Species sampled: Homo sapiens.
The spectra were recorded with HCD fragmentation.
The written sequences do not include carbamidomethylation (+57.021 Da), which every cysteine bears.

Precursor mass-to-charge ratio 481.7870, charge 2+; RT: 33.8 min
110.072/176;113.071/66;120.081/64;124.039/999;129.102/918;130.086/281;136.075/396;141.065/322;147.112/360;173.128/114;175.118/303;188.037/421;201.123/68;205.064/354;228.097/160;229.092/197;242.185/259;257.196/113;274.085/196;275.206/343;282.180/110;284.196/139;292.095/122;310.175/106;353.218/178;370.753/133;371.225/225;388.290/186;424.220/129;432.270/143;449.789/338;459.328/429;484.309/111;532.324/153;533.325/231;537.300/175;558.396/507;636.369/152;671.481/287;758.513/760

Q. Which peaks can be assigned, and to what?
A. 147.112: y1 +K, 275.206: y2 +K, 388.290: y3 +L, 459.328: y4 +A, 558.396: y5 +V, 671.481: y6 +L, 758.513: y7 +S, 205.064: b2 +GM(+15.99), 292.095: b3 +S, 129.102: y1-H2O, 130.086: y1-NH3, 257.196: y2-H2O, 370.753: y7-H2O(2+), 141.065: b2-CH4SO, 228.097: b3-CH4SO, 274.085: b3-H2O, 449.789: p-CH4SO(2+), 284.196: int(LVA), 371.225: int(SLVA)

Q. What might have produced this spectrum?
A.
  GM(+15.99)SLVALKK: very strong

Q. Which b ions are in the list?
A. b2 and b3.